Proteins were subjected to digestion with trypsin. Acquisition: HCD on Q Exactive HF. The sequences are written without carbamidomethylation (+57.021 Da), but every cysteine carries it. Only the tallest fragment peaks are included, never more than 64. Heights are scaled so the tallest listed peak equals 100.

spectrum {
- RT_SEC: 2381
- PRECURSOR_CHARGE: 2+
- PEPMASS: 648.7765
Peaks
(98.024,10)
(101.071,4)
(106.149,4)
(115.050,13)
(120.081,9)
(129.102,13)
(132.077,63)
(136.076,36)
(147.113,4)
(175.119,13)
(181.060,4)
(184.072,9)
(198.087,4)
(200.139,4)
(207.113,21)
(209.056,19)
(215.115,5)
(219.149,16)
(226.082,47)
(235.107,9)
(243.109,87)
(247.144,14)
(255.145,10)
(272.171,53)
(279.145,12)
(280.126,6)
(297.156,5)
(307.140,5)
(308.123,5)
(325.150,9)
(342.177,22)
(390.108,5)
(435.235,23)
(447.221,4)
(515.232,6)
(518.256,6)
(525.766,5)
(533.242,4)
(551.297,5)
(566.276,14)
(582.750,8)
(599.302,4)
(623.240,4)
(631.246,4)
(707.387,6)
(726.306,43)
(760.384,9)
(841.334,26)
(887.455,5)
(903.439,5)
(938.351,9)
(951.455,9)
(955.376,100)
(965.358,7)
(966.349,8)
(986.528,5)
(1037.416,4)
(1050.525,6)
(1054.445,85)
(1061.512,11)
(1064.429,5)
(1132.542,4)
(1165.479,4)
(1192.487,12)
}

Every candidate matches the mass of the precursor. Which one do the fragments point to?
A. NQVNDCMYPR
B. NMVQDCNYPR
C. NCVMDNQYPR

Option A, NQVNDCMYPR. b and y ions with a match: 10 for A, 3 for B and 3 for C.

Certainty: firm, 99%
Ions assigned:
| m/z | ion |
|---|---|
| 955.376 | y7 |
| 243.109 | b2 |
| 1054.445 | y8 |
| 272.171 | y2 |
| 226.082 | b2-NH3 |
| 726.306 | y5 |
| 136.076 | immonium Y |
| 841.334 | y6 |
| 435.235 | y3 |
| 342.177 | b3 |
| 566.276 | y4 |
| 175.119 | y1 |
| 255.145 | y2-NH3 |
| 325.150 | b3-NH3 |
| 938.351 | y7-NH3 |
| 582.750 | y9-H2O^2 |
| 390.108 | internal-NDC |
| 215.115 | a2 |
| 1037.416 | y8-NH3 |
| 1165.479 | y9-NH3 |
| 101.071 | immonium Q |